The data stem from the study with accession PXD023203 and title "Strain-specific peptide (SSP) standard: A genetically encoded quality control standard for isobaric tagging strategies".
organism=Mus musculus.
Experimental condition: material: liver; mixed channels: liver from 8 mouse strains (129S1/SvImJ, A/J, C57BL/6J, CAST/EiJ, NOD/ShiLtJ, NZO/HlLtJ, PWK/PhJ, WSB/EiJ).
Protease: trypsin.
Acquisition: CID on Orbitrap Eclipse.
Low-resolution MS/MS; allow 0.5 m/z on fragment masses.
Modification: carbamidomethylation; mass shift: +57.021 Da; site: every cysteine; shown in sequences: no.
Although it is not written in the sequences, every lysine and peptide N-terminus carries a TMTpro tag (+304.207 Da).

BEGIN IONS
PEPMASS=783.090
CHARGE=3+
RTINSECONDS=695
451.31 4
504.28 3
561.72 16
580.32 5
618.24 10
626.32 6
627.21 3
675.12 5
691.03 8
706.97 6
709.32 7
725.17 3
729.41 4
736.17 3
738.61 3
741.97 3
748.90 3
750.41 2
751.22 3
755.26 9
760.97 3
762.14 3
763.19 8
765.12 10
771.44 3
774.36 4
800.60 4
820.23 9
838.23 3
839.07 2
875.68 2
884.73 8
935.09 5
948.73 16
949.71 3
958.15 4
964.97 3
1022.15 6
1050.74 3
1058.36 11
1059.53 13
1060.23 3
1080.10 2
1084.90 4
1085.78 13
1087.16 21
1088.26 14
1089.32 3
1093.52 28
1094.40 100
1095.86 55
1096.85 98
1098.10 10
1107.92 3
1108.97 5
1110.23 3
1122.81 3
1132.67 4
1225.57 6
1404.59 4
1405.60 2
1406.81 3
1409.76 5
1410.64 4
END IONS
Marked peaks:
  451.31 y1
  580.32 y2
  709.32 y3
  1096.85 y6
  1225.57 y7
  748.90 y9++
  964.97 y10++
  1122.81 b4
  561.72 b4++
  626.32 b5++
  691.03 b6++
  755.26 b7++
  820.23 b8++
  884.73 b9++
  948.73 b10++
Sequence: NKRDEEEEEEK
Estimated probability: 0.99
PTMs: only the fixed ones | Molecular formula: C80[13C]21H166N20[15N]6O36 | Calculated mass: 2346.2485 Da | Explained intensity: 32% | Bonds covered: 9 of 10 | Precursor neutral mass: 2346.248 Da | Residues whose order the peaks leave open: R3-D4